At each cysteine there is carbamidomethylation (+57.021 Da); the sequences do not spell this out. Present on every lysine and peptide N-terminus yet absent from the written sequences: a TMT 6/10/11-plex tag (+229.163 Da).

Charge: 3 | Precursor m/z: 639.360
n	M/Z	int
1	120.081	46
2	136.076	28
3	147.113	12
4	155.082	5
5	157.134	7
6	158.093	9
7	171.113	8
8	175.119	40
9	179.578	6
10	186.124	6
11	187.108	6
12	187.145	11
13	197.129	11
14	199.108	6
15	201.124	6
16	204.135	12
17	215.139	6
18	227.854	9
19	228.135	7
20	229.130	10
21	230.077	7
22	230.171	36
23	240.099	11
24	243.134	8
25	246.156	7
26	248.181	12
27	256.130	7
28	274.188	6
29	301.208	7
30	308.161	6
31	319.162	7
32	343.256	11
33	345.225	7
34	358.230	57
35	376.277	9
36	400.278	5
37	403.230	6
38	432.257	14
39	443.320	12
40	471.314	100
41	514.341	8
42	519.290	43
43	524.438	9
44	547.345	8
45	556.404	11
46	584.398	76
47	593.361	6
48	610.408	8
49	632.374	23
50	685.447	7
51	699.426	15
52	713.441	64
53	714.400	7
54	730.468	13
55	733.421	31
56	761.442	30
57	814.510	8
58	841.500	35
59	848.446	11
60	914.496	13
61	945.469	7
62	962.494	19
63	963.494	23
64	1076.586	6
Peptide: QLLEQLNDTLSSVAR
Confidence: high
Molecular formula: C79[13C]4H143N22[15N]O28 | Share of listed intensity explained: 67% | Species: Drosophila melanogaster | Order taken from the database: none
Assignments:
y(1)-NH3 158.093
internal VA 171.113
y(1) 175.119
internal SV 187.108
internal TL-CO 187.145
internal TL-H2O 197.129
internal LS 201.124
internal TL 215.139
internal LN 228.135
y(2)-NH3 229.130
internal ND 230.077
cleaved tag 230.171
internal LE 243.134
y(2) 246.156
y(3) 345.225
b(1) 358.230
y(4) 432.257
a(2) 443.320
b(2) 471.314
y(5) 519.290
a(3) 556.404
b(3) 584.398
y(6) 632.374
a(4) 685.447
b(4) 713.441
y(7) 733.421
b(5) 841.500
y(8) 848.446
y(9)-NH3 945.469
y(9) 962.494
y(9) 13C 963.494

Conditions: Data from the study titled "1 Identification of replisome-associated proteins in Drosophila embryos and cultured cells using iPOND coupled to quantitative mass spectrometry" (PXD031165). Sample species: Drosophila melanogaster. Sample details: extract: iPOND streptavidin pull-down of EdU-labelled nascent chromatin; multiplexed conditions: EdU pulse and thymidine chase replicates. For digestion, trypsin was used. Frag. method: HCD.